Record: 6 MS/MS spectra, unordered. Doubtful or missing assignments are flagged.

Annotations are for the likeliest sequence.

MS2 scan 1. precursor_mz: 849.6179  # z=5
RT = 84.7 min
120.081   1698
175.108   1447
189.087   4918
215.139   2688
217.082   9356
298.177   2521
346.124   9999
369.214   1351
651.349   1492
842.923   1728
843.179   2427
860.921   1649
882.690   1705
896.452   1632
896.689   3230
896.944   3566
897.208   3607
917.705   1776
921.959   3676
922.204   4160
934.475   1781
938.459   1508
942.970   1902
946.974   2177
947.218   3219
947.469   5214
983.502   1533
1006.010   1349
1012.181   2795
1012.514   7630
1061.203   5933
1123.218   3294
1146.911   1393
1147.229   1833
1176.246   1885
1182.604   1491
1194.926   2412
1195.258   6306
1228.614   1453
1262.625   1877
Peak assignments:
* 120.081 = F immonium
* 189.087 = a2
* 215.139 = internal-IT
* 217.082 = b2
* 346.124 = b3
* 651.349 = y5
* 896.452 = y22^3
* 1012.181 = y25^3
* 1012.514 = y8-H2O
* 1061.203 = y26^3
* 1146.911 = y28^3
* 1194.926 = y30^3
* 1195.258 = y30^3 iso1
* 1228.614 = y31^3
Leading candidate: SEEITTGSAWFSFLESHNKLDKDNLSYIEHIFEISR picked at isotope +1 65% / SEEITTGSAWFSFLESHNKLDKDN(deam)LSYIEHIFEISR 15% / SEEITTGSAWFSFLESHN(deam)KLDKDNLSYIEHIFEISR 10%

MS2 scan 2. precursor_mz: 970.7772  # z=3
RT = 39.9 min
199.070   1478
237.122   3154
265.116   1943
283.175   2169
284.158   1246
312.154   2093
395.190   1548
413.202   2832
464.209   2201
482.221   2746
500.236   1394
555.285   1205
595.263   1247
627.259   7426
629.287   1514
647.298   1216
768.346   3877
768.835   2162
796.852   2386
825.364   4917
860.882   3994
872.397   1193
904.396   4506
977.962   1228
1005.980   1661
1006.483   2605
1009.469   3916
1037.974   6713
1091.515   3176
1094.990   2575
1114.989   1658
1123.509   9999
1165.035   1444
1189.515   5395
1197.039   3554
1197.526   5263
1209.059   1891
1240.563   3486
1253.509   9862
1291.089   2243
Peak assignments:
* 199.070 = b2-H2O
* 283.175 = internal-PGK
* 312.154 = b3-H2O
* 413.202 = b4-H2O
* 500.236 = b5-H2O
* 595.263 = y15-CH4SO^2
* 627.259 = y15^2
* 647.298 = b6-H2O
* 768.346 = y18^2
* 796.852 = y19^2
* 825.364 = y20^2
* 860.882 = y21^2
* 872.397 = y22-CH4SO^2
* 904.396 = y22^2
* 1005.980 = y25-CH4SO^2
* 1006.483 = y25-CH4SO^2 iso1
* 1009.469 = y24^2
* 1037.974 = y25^2
* 1091.515 = y27-CH4SO^2
* 1094.990 = y26^2
* 1114.989 = y27-NH3^2
* 1123.509 = y27^2
* 1189.515 = y15-CH4SO
* 1197.039 = y28^2
* 1240.563 = y29^2
* 1253.509 = y15
* 1291.089 = y30^2
Leading candidate: ESLTSFGNGPLSAGGPGKPGGGGGGSGSSSM(ox)SR 90%

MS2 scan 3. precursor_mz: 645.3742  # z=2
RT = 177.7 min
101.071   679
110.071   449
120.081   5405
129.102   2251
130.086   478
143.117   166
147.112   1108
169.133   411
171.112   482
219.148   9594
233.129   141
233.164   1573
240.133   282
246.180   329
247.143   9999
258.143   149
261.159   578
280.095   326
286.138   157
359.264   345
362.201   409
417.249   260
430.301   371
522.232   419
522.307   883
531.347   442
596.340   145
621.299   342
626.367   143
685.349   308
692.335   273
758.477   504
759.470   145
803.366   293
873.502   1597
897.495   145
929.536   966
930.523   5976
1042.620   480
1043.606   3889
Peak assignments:
* 120.081 = F immonium
* 129.102 = y1-H2O
* 130.086 = y1-NH3
* 143.117 = internal-IG-CO
* 147.112 = y1
* 171.112 = internal-IG
* 219.148 = a2
* 233.164 = internal-FI-CO
* 246.180 = y2
* 247.143 = b2
* 261.159 = internal-FI
* 286.138 = internal-IGN(deam)
* 359.264 = y3
* 417.249 = b4
* 430.301 = y4
* 522.307 = y10^2
* 531.347 = y5
* 758.477 = y7
* 873.502 = y8
* 930.523 = y9
* 1043.606 = y10
Leading candidate: VFIGN(deam)LNTALVK 60% / VFIGN(deam)LNTAIVK 25% / VFIGNLN(deam)TALVK 15%

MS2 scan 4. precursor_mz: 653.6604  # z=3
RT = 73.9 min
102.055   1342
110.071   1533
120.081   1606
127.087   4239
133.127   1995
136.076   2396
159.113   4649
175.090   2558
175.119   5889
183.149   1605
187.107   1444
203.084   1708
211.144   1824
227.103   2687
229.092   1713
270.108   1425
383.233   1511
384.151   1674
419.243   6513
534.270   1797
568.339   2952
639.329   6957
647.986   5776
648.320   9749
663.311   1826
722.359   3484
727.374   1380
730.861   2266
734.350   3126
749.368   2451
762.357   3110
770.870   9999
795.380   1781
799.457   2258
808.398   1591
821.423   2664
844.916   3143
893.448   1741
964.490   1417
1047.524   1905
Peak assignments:
* 102.055 = E immonium
* 175.119 = y1
* 419.243 = y3
* 534.270 = y4
* 647.986 = parent-NH3^3
* 648.320 = parent-NH3^3 iso1
* 663.311 = y5
* 727.374 = b6
* 730.861 = y12^2
* 734.350 = y6
* 762.357 = b13-NH3^2
* 770.870 = b13^2
* 795.380 = y13^2
* 844.916 = y14^2
Leading candidate: (carb)-ARVEVERDNLAEDIMR 99%

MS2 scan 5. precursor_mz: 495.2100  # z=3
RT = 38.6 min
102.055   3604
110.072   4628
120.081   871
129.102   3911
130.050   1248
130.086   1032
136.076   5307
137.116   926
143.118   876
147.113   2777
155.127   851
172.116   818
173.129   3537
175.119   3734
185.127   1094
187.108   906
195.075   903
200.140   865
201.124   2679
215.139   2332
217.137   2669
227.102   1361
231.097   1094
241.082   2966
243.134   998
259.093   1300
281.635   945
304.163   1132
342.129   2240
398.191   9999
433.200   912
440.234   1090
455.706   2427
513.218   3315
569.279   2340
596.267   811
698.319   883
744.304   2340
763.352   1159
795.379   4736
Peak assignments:
* 102.055 = a1
* 110.072 = H immonium
* 173.129 = internal-TV-CO
* 175.119 = y1
* 201.124 = internal-TV
* 227.102 = internal-PE
* 231.097 = a2
* 241.082 = b2-H2O
* 259.093 = b2
* 342.129 = b3-H2O
* 398.191 = y7^2
* 440.234 = y4
* 455.706 = y8^2
* 513.218 = y9^2
* 569.279 = y5
* 698.319 = y6
* 795.379 = y7
Leading candidate: EETVN(deam)DPEEAGHR 90%

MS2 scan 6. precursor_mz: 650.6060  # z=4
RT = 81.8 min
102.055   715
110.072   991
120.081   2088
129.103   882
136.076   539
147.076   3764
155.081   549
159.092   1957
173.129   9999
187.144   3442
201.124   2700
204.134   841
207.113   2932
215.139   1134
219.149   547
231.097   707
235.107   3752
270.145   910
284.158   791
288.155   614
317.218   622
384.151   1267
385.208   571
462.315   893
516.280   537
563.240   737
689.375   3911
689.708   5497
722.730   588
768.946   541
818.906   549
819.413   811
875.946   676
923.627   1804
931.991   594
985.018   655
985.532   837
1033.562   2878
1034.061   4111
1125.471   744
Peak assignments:
* 102.055 = E immonium
* 110.072 = H immonium
* 120.081 = F immonium
* 129.103 = y1-H2O
* 155.081 = internal-PG
* 173.129 = a2
* 201.124 = b2
* 204.134 = y2
* 207.113 = internal-SF-CO
* 235.107 = internal-SF
* 270.145 = b3-H2O
* 288.155 = b3
* 317.218 = y3
* 384.151 = internal-PGND
* 462.315 = y9^2
* 516.280 = b5-H2O
* 689.375 = y19^3
* 689.708 = y19^3 iso1
* 923.627 = y9
* 1033.562 = y19^2
* 1034.061 = y19^2 iso1
Leading candidate: SLSFVPGNDFEMSKHPGLLLILGK 90%

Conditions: Sample organism: Homo sapiens. The digest was prepared with trypsin. Ion dissociation was performed by HCD.